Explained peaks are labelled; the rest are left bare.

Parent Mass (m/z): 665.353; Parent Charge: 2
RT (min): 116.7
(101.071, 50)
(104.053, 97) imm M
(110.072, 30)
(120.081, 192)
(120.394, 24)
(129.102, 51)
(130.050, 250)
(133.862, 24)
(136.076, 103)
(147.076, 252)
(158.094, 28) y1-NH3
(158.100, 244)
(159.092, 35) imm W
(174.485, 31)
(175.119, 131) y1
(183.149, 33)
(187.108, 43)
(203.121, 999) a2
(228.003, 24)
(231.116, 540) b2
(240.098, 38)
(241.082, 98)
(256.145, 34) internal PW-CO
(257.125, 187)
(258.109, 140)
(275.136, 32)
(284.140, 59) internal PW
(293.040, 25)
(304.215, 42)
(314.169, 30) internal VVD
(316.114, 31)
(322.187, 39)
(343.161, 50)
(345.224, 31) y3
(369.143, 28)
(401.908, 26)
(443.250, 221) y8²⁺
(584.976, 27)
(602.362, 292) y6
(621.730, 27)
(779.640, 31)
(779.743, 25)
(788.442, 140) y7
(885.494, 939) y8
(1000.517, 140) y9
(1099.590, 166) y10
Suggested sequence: MVVDPWGTVVAR (0.99)
Modifications: none | Chemical formula: C60H96N16O16S | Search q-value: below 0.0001 | Source protein: Deaminated glutathione amidase (NIT1, Q86X76) | Protein positions: 273-284 | Specificity: one end was not made by the enzyme | Residues whose order the peaks leave open: M1-V2, G7-V9, V10-A11

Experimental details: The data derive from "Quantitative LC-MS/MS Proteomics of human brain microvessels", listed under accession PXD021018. Sample source (organism): Homo sapiens. Digestion of the proteins employed trypsin. Measured on Q Exactive HF (HCD).